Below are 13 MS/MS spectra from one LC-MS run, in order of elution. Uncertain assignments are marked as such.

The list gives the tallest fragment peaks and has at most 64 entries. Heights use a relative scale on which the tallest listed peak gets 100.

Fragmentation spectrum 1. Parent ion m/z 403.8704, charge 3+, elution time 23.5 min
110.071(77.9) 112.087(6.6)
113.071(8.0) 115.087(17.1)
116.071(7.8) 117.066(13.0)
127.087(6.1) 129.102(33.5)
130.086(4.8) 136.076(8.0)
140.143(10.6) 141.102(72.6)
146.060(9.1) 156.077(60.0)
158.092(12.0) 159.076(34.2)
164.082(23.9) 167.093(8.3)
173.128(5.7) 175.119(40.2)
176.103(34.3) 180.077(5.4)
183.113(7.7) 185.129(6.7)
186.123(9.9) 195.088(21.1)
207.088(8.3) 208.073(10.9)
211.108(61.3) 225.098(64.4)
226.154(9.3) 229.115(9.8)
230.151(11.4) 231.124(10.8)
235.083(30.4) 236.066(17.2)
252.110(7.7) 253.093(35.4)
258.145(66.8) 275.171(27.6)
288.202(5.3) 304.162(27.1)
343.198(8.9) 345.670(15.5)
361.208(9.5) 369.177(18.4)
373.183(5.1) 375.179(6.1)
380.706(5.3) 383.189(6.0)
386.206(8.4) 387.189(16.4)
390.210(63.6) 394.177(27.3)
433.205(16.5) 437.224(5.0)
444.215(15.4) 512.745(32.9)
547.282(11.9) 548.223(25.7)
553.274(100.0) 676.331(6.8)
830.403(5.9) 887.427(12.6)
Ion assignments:
110.071	H immonium
175.119	y_1
512.745	y_9++
304.162	y_2
548.223	y_4
433.205	y_3
387.189	y_6++
444.215	y_8++
887.427	y_8
158.092	y_1-NH3
186.123	b_1
252.110	internal-HGG
676.331	y_5
112.087	R-NH3 immonium
830.403	y_7
437.224	b_4
Proposed sequence: [+57.0215]-KHGGPKDEER
P(correct): 45%
Also possible: K[+57.0215]HGGPKDEER [15%]; KH[+57.0215]GGPKDEER [10%]; another sequence or form [30%]

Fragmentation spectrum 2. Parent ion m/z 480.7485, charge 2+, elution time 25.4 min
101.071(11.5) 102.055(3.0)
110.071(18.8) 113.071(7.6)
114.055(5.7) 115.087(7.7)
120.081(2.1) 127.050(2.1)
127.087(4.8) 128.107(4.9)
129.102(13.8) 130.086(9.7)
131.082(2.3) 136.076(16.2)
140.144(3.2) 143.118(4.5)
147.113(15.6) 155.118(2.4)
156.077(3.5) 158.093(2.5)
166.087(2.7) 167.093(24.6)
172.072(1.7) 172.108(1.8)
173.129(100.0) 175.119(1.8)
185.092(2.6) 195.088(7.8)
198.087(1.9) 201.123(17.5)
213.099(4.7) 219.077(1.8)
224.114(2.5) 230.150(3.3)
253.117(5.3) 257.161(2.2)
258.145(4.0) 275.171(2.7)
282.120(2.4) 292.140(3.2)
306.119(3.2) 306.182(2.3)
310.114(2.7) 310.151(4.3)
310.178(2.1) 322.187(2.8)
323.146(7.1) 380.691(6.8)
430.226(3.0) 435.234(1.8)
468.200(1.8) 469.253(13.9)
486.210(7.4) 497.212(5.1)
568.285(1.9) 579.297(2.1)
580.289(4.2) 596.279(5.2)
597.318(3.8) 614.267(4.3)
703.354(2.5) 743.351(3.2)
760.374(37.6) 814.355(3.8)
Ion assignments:
173.129	a_2
760.374	y_5
110.071	H immonium
201.123	b_2
136.076	Y immonium
147.113	y_1
469.253	y_3
129.102	y_1-H2O
101.071	Q immonium
130.086	y_1-NH3
486.210	internal-YQH[+57.0215]
323.146	internal-QH[+57.0215]
380.691	y_5++
614.267	internal-YQH[+57.0215]Q
580.289	y_4-NH3
258.145	y_2-NH3
743.351	y_5-NH3
430.226	y_6++
275.171	y_2
257.161	y_2-H2O
579.297	y_4-H2O
Proposed sequence: TVYQH[+57.0215]QK
P(correct): 90%
Matched intensity: 64% | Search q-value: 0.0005 | Organism: Bos taurus

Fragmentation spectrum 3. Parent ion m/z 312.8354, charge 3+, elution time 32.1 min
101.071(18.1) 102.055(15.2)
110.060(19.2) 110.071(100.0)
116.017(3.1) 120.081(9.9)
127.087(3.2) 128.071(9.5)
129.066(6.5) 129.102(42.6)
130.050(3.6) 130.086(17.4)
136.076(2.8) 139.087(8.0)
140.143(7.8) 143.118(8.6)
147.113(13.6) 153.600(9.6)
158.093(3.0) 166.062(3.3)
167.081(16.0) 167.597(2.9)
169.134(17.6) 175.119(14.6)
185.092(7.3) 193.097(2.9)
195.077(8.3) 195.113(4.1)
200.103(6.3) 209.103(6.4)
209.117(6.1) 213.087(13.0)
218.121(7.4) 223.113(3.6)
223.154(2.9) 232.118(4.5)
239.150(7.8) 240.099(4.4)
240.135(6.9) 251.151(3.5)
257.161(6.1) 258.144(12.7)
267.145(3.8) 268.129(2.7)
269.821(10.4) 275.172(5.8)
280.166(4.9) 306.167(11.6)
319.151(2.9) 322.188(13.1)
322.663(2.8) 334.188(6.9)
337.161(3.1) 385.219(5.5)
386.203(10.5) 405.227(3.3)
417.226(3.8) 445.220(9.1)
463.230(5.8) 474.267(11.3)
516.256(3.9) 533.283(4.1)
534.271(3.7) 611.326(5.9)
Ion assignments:
110.071	H immonium
129.102	y_1-H2O
101.071	Q immonium
130.086	y_1-NH3
102.055	E immonium
147.113	y_1
322.188	internal-IHA
213.087	b_2
258.144	y_2-NH3
306.167	y_5++
474.267	y_4
386.203	y_3-NH3
128.071	a_1
445.220	b_4-H2O
195.077	b_2-H2O
185.092	a_2
209.103	internal-HA
200.103	internal-AQ
257.161	y_2-H2O
611.326	y_5
463.230	b_4
275.172	y_2
385.219	y_3-H2O
232.118	b_4++
516.256	b_5-H2O
534.271	b_5
223.113	b_4-H2O++
251.151	internal-IH
337.161	internal-HAQ
223.154	internal-IH-CO
322.663	b_6-H2O++
Proposed sequence: [+26.0157]-EGIHAQQK
P(correct): 85%
Also possible: another sequence or form [15%]
Matched intensity: 63% | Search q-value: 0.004 | Organism: Bos taurus

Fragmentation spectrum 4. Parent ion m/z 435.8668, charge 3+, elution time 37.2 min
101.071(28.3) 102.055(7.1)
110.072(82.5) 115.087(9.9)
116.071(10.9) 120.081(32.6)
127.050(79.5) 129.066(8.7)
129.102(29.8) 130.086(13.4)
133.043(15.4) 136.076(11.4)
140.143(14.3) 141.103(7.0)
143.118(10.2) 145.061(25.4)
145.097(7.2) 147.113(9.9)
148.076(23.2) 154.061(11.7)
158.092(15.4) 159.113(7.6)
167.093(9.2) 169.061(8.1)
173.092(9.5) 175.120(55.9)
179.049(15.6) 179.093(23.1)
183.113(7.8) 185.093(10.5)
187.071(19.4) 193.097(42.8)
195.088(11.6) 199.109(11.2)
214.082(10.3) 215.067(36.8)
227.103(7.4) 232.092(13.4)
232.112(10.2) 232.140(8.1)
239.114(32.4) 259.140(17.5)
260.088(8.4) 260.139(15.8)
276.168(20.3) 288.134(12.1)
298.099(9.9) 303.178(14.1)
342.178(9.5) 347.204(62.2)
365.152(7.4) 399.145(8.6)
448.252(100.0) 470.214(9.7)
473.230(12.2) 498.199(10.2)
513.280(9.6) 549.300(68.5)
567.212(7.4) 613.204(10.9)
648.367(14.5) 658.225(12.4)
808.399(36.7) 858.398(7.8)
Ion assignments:
448.252	y_4
110.072	H immonium
549.300	y_5
347.204	y_3
175.120	y_1
808.399	y_7
239.114	internal-TH
145.061	a_1
276.168	y_2
259.140	y_2-NH3
133.043	C(cam) immonium
158.092	y_1-NH3
648.367	y_6
232.092	a_2
658.225	b_5
473.230	y_8++
498.199	b_4
298.099	internal-HC[+57.0215]
173.092	internal-TA
399.145	internal-THC[+57.0215]
260.088	b_2
145.097	internal-TA-CO
Proposed sequence: [+57.0215]-DSTHC[+57.0215]VTTATR
P(correct): 70%
Also possible: another sequence or form [30%]

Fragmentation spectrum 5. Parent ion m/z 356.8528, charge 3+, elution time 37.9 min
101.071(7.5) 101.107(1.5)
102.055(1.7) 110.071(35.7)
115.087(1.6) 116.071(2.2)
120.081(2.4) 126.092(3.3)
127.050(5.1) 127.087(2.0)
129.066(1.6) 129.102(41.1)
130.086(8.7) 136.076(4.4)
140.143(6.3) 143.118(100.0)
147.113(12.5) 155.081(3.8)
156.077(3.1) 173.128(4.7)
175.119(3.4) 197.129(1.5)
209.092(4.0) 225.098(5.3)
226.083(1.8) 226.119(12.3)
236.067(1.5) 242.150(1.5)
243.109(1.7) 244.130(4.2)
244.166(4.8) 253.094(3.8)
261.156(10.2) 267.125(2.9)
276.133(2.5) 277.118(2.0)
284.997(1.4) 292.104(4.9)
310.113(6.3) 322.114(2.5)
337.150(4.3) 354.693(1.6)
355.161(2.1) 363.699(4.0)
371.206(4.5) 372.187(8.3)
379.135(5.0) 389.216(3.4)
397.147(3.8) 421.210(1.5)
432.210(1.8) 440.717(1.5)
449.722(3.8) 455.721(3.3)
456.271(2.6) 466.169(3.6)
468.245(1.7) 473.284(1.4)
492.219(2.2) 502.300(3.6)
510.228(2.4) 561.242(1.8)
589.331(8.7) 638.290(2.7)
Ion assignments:
143.118	a_1
129.102	y_1-H2O
110.071	H immonium
147.113	y_1
261.156	y_2
130.086	y_1-NH3
589.331	y_5
372.187	y_3-NH3
101.071	Q immonium
310.113	internal-GDH
225.098	internal-HS
371.206	y_3-H2O
244.130	y_2-NH3
363.699	y_6++
253.094	internal-DH
449.722	y_8++
397.147	internal-GDHS
502.300	y_4
389.216	y_3
243.109	internal-QN
354.693	y_6-H2O++
440.717	y_8-H2O++
421.210	y_7++
242.150	internal-LQ
101.107	K immonium
Proposed sequence: [+57.0215]-LGDHSLQNK
P(correct): 85%
Also possible: another sequence or form [15%]
Matched intensity: 70% | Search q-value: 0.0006 | Organism: Homo sapiens

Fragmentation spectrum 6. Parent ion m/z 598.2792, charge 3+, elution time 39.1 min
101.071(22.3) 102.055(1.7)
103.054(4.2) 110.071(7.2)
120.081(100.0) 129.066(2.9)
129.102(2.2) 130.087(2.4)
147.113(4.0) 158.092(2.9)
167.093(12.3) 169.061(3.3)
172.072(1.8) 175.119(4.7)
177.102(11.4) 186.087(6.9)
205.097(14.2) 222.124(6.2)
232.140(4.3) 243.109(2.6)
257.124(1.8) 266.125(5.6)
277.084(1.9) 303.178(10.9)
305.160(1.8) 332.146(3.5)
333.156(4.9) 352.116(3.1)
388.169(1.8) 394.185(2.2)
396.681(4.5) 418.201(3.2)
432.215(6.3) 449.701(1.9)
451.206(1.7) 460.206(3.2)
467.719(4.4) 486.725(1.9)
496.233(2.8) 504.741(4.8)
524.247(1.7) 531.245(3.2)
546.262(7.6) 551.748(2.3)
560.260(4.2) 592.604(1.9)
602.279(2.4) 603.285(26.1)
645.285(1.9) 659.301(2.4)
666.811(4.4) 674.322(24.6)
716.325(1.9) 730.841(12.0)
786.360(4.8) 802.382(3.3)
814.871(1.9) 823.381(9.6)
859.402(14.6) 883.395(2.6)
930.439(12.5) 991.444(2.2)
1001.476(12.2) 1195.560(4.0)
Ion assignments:
120.081	F immonium
603.285	y_6
674.322	y_7
101.071	Q immonium
859.402	y_9
205.097	b_2
930.439	y_10
1001.476	y_11
730.841	y_15++
177.102	a_2
303.178	y_3
823.381	y_17++
546.262	y_5
110.071	H immonium
186.087	internal-GQ
266.125	internal-H[+57.0215]A
333.156	b_3
786.360	y_16-NH3++
175.119	y_1
396.681	b_7++
666.811	y_13++
467.719	b_9++
232.140	y_2
560.260	b_11++
1195.560	y_12
332.146	internal-HH[+57.0215]
802.382	y_8
460.206	internal-GAHH[+57.0215]
129.066	internal-GA
158.092	y_1-NH3
496.233	b_10++
243.109	internal-GQG
551.748	b_11-NH3++
394.185	internal-QGAH
991.444	b_10
814.871	y_17-NH3++
592.604	p-NH3+++
257.124	internal-QGA
388.169	b_7-NH3++
172.072	internal-GN
305.160	a_3
102.055	E immonium
Proposed sequence: FGQGAHH[+57.0215]AAGQAGNEAGR
P(correct): 80%
Also possible: FGQGAH[+57.0215]HAAGQAGNEAGR [10%]
Organism: Homo sapiens

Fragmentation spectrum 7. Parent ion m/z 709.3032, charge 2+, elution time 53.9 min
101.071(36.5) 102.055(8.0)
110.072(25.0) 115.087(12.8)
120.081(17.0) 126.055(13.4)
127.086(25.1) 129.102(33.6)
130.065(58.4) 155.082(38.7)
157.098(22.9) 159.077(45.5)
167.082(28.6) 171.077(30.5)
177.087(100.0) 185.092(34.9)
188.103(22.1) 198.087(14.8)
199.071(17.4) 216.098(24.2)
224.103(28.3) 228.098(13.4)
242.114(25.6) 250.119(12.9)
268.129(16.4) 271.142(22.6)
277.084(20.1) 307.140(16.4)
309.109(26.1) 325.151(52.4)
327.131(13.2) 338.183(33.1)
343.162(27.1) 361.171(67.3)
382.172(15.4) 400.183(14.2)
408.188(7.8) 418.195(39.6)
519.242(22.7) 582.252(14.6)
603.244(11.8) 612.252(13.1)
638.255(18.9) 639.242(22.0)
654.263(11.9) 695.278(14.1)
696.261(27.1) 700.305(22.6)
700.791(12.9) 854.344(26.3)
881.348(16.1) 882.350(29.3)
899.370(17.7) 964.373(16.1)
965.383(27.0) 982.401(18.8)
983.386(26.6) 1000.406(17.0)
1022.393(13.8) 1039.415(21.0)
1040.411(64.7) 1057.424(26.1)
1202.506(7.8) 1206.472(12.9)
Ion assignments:
177.087	y_2
361.171	y_4
1040.411	b_10-NH3
159.077	y_2-H2O
418.195	y_5
155.082	internal-GP
101.071	a_1
185.092	internal-PS
882.350	b_8-NH3
167.082	internal-PS-H2O
224.103	internal-GPS-H2O
343.162	y_4-H2O
696.261	b_7-NH3
983.386	b_9-NH3
1057.424	b_10
242.114	internal-GPS
127.086	internal-GP-CO
110.072	H immonium
216.098	b_2
157.098	internal-PS-CO
519.242	y_6
700.305	p-H2O++
188.103	a_2
639.242	b_6-NH3
1039.415	b_10-H2O
638.255	b_6-H2O
982.401	b_9-H2O
899.370	b_8
199.071	b_2-NH3
1000.406	b_9
881.348	b_8-H2O
198.087	b_2-H2O
400.183	y_5-H2O
695.278	b_7-H2O
327.131	b_3-H2O
612.252	b_12-H2O++
700.791	p-NH3++
102.055	E immonium
1202.506	y_12
Proposed sequence: QSESSHGWTGPSTG
P(correct): 90%
Matched intensity: 66% | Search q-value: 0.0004 | Organism: Homo sapiens

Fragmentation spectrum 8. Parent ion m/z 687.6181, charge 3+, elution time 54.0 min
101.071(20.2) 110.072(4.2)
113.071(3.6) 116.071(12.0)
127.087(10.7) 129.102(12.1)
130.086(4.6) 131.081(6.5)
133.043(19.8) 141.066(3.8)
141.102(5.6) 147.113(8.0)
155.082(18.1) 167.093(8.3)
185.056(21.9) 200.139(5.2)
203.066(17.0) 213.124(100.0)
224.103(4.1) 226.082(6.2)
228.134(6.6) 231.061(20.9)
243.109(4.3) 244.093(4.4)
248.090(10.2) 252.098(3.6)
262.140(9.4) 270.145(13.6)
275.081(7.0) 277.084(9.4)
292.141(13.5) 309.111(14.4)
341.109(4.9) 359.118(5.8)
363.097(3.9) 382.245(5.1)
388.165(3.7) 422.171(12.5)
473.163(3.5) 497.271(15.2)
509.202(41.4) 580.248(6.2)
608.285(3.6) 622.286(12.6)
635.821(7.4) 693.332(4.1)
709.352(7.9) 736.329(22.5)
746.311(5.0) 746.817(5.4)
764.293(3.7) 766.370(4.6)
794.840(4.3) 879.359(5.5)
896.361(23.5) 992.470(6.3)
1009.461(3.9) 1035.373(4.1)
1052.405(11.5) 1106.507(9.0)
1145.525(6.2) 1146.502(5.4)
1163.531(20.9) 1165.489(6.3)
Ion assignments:
509.202	y_4
896.361	y_7
736.329	y_6
231.061	b_2
101.071	Q immonium
133.043	C(cam) immonium
203.066	a_2
622.286	y_5
422.171	y_3
129.102	y_1-H2O
1052.405	b_9
262.140	y_2
147.113	y_1
1165.489	b_10
580.248	internal-PH[+57.0215]SSN
359.118	b_3
341.109	b_3-H2O
130.086	y_1-NH3
794.840	y_13++
110.072	H immonium
693.332	internal-PH[+57.0215]SSNI
1035.373	b_9-NH3
363.097	internal-SC[+57.0215]D
388.165	internal-NIC[+57.0215]
764.293	b_6
473.163	b_4
Proposed sequence: DDQNPH[+57.0215]SSNIC[+57.0215]NISC[+57.0215]DK
P(correct): 75%
Also possible: another sequence or form [25%]

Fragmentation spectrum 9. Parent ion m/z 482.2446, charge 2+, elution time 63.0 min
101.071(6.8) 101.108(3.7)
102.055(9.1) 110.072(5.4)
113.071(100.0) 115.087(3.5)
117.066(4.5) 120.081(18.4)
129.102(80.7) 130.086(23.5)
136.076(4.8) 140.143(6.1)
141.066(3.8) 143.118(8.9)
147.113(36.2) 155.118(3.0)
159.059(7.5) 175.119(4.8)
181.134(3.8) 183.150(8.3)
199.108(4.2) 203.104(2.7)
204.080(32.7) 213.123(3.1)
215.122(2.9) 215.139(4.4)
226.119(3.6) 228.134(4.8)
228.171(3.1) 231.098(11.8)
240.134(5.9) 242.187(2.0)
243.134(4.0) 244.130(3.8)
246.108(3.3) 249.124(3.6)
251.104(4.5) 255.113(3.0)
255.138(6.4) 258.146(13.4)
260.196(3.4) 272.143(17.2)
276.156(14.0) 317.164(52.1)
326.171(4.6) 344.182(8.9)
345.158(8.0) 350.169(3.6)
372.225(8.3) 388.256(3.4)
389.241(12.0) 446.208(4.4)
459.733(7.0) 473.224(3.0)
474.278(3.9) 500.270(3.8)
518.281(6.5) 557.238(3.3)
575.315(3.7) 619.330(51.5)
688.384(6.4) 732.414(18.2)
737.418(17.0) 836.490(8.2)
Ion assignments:
129.102	y_1-H2O
317.164	b_2
147.113	y_1
130.086	y_1-NH3
276.156	y_2
258.146	y_2-H2O
389.241	y_3
102.055	E immonium
518.281	y_4
446.208	b_3
500.270	y_4-H2O
101.108	K immonium
557.238	b_4-H2O
Proposed sequence: [+57.0215]-KMEELEK
P(correct): 55%
Also possible: KM[+57.0215]EELEK [10%]; another sequence or form [35%]

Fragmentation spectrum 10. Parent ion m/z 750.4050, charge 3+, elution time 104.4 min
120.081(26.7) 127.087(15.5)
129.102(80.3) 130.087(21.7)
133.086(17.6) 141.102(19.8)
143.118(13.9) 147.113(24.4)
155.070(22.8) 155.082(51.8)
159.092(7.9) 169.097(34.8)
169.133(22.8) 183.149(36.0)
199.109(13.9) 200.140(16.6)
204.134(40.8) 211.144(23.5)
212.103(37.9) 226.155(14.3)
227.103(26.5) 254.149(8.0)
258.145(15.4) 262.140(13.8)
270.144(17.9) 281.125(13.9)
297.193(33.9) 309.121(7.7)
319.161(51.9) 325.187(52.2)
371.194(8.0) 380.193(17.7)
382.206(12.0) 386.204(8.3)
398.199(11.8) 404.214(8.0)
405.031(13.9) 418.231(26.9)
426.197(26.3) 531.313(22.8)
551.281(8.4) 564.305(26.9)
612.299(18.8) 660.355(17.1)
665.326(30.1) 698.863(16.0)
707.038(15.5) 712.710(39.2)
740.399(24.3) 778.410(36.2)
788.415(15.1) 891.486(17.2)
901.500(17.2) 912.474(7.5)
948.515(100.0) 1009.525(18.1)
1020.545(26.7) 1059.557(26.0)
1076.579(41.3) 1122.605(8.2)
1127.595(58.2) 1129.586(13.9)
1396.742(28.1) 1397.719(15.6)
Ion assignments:
129.102	y_1-H2O
1127.595	y_9
325.187	b_4
319.161	y_2
712.710	y_20+++
212.103	internal-PGG
183.149	a_2
297.193	a_4
1396.742	y_12
564.305	y_9++
418.231	y_3
1059.557	y_20-H2O++
147.113	y_1
211.144	b_2
531.313	y_4
130.087	y_1-NH3
270.144	internal-PAT
901.500	y_7
660.355	y_5
698.863	y_12++
258.145	internal-GLS
788.415	y_6
1122.605	b_12
371.194	internal-EIQ
Proposed sequence: IPGGLSEAKPATPEIQEIVD[+57.0215]K
P(correct): 75%
Also possible: another sequence or form [25%]

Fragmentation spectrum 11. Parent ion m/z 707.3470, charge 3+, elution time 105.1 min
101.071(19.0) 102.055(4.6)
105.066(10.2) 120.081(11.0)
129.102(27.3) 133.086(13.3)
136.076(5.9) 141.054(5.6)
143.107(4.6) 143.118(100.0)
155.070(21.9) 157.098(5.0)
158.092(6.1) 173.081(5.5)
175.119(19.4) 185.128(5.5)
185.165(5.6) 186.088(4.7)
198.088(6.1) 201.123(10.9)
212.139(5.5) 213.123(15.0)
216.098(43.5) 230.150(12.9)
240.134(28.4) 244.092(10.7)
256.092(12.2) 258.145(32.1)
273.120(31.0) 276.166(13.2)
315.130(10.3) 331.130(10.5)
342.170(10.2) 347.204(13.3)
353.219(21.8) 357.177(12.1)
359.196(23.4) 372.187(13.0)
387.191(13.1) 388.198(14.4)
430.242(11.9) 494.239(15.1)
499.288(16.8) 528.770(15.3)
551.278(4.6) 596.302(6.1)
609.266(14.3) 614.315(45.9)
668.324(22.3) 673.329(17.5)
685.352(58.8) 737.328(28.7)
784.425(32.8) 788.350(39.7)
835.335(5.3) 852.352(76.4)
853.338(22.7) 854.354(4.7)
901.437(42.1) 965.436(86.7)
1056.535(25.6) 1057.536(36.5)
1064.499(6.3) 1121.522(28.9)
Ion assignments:
143.118	a_1
965.436	y_8
852.352	y_7
685.352	b_6
614.315	b_5
216.098	internal-SQ
901.437	y_8-CH4SO
788.350	y_7-CH4SO
784.425	b_7
258.145	b_2
273.120	internal-SQG
1121.522	y_10
737.328	y_6
240.134	b_2-H2O
129.102	internal-GV-CO
1056.535	b_10
668.324	b_6-NH3
353.219	b_3-H2O
175.119	y_1
101.071	Q immonium
673.329	y_6-CH4SO
499.288	b_4
494.239	y_4
609.266	y_5
347.204	y_3
276.166	y_2
372.187	internal-VSQG
230.150	a_2
357.177	internal-LQD
430.242	y_4-CH4SO
201.123	internal-SL
244.092	internal-QD
315.130	internal-QDA
1064.499	y_9
596.302	b_5-H2O
198.088	internal-SQ-H2O
158.092	y_1-NH3
157.098	internal-GV
186.088	internal-QG
Proposed sequence: [+57.0215]-LSLQDAVSQGVIDQDM[+15.9949]ATR
P(correct): 75%
Also possible: another sequence or form [25%]

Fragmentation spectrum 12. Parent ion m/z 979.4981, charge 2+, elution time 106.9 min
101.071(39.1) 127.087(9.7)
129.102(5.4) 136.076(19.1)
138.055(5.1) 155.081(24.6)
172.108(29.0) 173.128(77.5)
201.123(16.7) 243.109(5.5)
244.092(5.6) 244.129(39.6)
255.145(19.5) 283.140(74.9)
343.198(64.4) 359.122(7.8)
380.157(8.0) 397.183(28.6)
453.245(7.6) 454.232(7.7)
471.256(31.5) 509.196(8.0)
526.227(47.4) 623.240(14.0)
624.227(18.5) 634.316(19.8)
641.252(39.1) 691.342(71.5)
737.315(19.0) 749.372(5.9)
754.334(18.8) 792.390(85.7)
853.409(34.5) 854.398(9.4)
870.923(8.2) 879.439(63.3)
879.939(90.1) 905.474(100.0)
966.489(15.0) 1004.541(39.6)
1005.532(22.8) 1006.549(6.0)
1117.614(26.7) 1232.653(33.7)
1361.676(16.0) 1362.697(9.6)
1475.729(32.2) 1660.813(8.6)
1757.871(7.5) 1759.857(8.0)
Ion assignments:
905.474	y_8
879.939	y_16++ M+1
792.390	y_7
173.128	a_2
283.140	internal-PGQ
691.342	y_6
343.198	y_3
879.439	y_16++
526.227	internal-PGQNE
244.129	y_2
1004.541	y_9
101.071	Q immonium
641.252	internal-PGQNED
1232.653	y_11
1475.729	y_13
471.256	y_4
397.183	internal-PGQN
155.081	internal-PG
634.316	y_5
136.076	Y immonium
201.123	b_2
127.087	internal-PG-CO
1660.813	y_15
870.923	y_16-NH3++
359.122	internal-NED
454.232	y_4-NH3
453.245	y_4-H2O
1757.871	y_16
244.092	internal-NE
243.109	internal-QN
129.102	y_1-H2O
Proposed sequence: SLPGQNEDLVLTGYQVD[-18.0106]K
P(correct): 90%
Matched intensity: 79% | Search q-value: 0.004 | Organism: Homo sapiens

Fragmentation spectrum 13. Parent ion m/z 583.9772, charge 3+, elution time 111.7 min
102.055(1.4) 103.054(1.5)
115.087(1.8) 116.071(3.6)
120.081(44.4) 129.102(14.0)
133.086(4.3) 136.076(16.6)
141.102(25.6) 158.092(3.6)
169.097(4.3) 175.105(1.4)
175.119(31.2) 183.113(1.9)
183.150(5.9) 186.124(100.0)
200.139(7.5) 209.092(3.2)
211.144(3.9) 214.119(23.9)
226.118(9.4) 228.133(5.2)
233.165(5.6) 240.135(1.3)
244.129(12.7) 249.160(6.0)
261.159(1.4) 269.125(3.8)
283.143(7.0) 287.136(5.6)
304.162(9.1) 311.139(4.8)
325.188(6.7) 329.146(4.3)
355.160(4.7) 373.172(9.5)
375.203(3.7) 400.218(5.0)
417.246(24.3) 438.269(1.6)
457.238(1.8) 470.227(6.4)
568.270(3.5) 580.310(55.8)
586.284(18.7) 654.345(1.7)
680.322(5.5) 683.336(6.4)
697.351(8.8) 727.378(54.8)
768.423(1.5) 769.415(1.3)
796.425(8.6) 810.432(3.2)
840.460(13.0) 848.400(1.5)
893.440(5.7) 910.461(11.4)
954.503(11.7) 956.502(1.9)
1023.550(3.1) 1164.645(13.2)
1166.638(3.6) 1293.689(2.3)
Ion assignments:
186.124	a_2
580.310	y_4
727.378	y_5
120.081	F immonium
175.119	y_1
417.246	y_3
214.119	b_2
586.284	b_5
136.076	Y immonium
1164.645	y_9
840.460	y_6
244.129	internal-DK
954.503	y_7
910.461	b_8
373.172	internal-DKE
304.162	y_2
796.425	b_7
200.139	internal-LN-CO
325.188	internal-PLN
470.227	internal-DKEP
683.336	b_6
183.150	internal-PL-CO
893.440	b_8-NH3
233.165	internal-LF-CO
287.136	y_2-NH3
228.133	internal-LN
400.218	y_3-NH3
311.139	b_3-H2O
355.160	internal-DKE-H2O
329.146	b_3
211.144	internal-PL
375.203	internal-NLF
158.092	y_1-NH3
568.270	b_5-H2O
1023.550	b_9
1293.689	y_10
457.238	b_4
438.269	internal-PLNL
768.423	a_7
261.159	internal-LF
102.055	E immonium
Proposed sequence: [+57.0215]-GVDKEPLNLFYIER
P(correct): 70%
Also possible: another sequence or form [30%]

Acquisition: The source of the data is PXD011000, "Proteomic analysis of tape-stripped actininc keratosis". Biological source: Homo sapiens. The study evaluates tape stripping of the stratum corneum as a non-invasive way to profile the skin proteome in actinic keratosis. Tape strips from lesional and normal skin of five patients were analysed by label-free LC-MS/MS, each in two technical replicate injections. Sample details: material: skin stratum corneum (tape strip); clinical group: actinic keratosis lesion. Protease: trypsin. Precursors were fragmented using HCD; instrument: Q Exactive.